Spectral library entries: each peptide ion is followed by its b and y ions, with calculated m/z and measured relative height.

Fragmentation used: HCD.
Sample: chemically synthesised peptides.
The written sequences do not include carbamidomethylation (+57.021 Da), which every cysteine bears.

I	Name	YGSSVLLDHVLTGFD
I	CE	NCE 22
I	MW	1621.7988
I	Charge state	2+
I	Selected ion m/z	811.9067
# m/z (Th)  Rel. Int. [%]  ion
134.045  7  y1
221.092  9  b2
281.113  75  y2
308.124  7  b3
338.135  42  y3
439.182  100  y4
494.225  19  b5
536.277  6  b10++
552.266  16  y5
607.309  15  b6
643.343  25  b12++
671.854  46  b13++
720.393  9  b7
745.388  56  b14++
788.394  10  y7
835.420  8  b8
903.421  24  y8
1016.505  35  y9
1071.547  21  b10
1129.589  54  y10
1184.631  79  b11
1228.657  9  y11
1285.679  43  b12
1315.689  6  y12
1342.700  26  b13

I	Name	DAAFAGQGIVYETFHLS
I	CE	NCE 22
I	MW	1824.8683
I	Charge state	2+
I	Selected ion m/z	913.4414
# m/z (Th)  Rel. Int. [%]  ion
106.050  2  y1
187.071  17  b2
219.134  4  y2
258.108  87  b3
356.193  19  y3
405.177  76  b4
476.214  83  b5
503.261  15  y4
533.235  24  b6
604.309  43  y5
661.294  40  b7
675.838  8  y12++
711.357  17  y13++
718.315  29  b8
733.352  37  y6
784.891  67  y14++
804.378  14  b15++
820.409  28  y15++
831.400  53  b9
860.920  18  b16++
896.415  92  y7
930.468  43  b10
995.483  100  y8
1093.531  12  b11
1108.567  21  y9
1165.589  84  y10
1222.574  9  b12
1293.647  17  y11
1350.669  70  y12
1421.706  32  y13

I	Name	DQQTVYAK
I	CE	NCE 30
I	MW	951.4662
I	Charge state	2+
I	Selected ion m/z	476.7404
# m/z (Th)  Rel. Int. [%]  ion
147.113  47  y1
218.150  41  y2
244.093  69  b2
372.151  8  b3
381.213  71  y3
480.282  28  y4
581.329  78  y5
709.388  100  y6

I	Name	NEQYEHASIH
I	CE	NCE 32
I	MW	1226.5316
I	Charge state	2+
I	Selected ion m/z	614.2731
# m/z (Th)  Rel. Int. [%]  ion
156.077  100  y1
244.093  27  b2
269.161  10  y2
282.648  5  y5++
356.193  16  y3
372.151  23  b3
427.230  22  y4
492.730  6  y8++
535.215  6  b4
557.252  9  y9++
564.289  33  y5
693.331  21  y6
801.316  12  b6
856.395  35  y7
959.385  18  b8
984.453  12  y8

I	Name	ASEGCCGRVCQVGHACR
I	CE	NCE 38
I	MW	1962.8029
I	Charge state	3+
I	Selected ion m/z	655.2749
# m/z (Th)  Rel. Int. [%]  ion
159.076  20  b2
175.119  25  y1
272.126  4  y4++
406.187  19  y3
543.246  15  y4
600.267  58  y5
650.312  23  y11++
699.336  19  y6
730.327  40  y12++
810.342  32  y13++
838.853  100  y14++
878.324  4  b8
895.353  11  b16++
903.374  31  y15++
946.890  20  y16++
987.425  13  y8
1086.493  5  y9

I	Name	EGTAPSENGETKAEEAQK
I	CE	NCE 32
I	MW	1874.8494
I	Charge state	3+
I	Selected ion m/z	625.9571
# m/z (Th)  Rel. Int. [%]  ion
147.113  5  y1
187.071  4  b2
275.171  3  y2
288.119  8  b3
346.208  5  y3
359.156  1  b4
452.740  3  y8++
475.251  3  y4
545.772  1  y10++
602.794  5  y11++
604.294  3  y5
667.315  8  y12++
675.331  7  y6
710.831  20  y13++
759.358  100  y14++
794.876  9  y15++
803.426  2  y7
845.400  2  y16++
873.911  1  y17++
904.473  5  y8
1090.537  2  y10
1204.580  3  y11
1420.655  1  y13

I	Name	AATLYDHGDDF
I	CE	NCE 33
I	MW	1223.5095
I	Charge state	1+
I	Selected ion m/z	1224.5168
# m/z (Th)  Rel. Int. [%]  ion
143.081  5  b2
244.129  52  b3
281.113  5  y2
357.213  16  b4
453.162  3  y4
520.277  6  b5
590.221  100  y5
635.304  9  b6
705.247  40  y6
772.362  24  b7
829.384  11  b8
868.311  25  y7
944.411  14  b9
981.395  9  y8
1059.438  21  b10
1082.443  7  y9
1153.480  2  y10

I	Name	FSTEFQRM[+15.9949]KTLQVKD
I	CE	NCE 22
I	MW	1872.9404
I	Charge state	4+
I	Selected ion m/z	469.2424
# m/z (Th)  Rel. Int. [%]  ion
134.045  3  y1
235.108  13  b2
470.590  3  y11+++
513.605  7  y12+++
547.287  88  y13+++
576.298  100  y14+++

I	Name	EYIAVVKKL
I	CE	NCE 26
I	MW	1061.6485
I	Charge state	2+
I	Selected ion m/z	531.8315
# m/z (Th)  Rel. Int. [%]  ion
132.102  9  y1
260.197  23  y2
293.113  75  b2
329.237  9  y6++
385.779  28  y7++
388.292  20  y3
406.197  17  b3
466.284  13  b8++
467.310  14  y8++
477.234  11  b4
487.360  39  y4
576.303  9  b5
586.429  43  y5
657.466  100  y6
675.371  4  b6
770.550  60  y7
803.466  1  b7
931.561  8  b8
933.613  2  y8

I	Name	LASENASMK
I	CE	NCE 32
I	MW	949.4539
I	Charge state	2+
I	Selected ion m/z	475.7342
# m/z (Th)  Rel. Int. [%]  ion
147.113  7  y1
185.128  32  b2
272.160  2  b3
278.153  7  y2
365.185  17  y3
383.674  1  y7++
436.222  8  y4
550.265  19  y5
679.308  11  y6
766.340  100  y7
837.377  53  y8

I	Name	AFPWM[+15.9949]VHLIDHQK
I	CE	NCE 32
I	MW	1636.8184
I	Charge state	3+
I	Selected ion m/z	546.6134
# m/z (Th)  Rel. Int. [%]  ion
147.113  12  y1
219.113  23  b2
275.171  8  y2
377.216  5  y6++
412.230  24  y3
445.746  5  y7++
495.280  2  y8++
502.245  2  b4
527.257  15  y4
568.798  15  y9++
640.341  20  y5
661.837  38  y10++
710.364  100  y11++
753.425  16  y6
890.484  15  y7
989.553  10  y8
1136.588  7  y9

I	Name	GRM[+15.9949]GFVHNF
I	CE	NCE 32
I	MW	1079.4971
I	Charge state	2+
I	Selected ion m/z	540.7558
# m/z (Th)  Rel. Int. [%]  ion
166.086  12  y1
214.130  4  b2
280.129  29  y2
283.131  2  b5++
401.195  88  b7++
417.188  33  y3
418.187  6  b4
458.216  66  b8++
516.257  3  y4
565.255  15  b5
664.324  100  b6
720.346  5  y6
801.382  36  b7
867.382  2  y7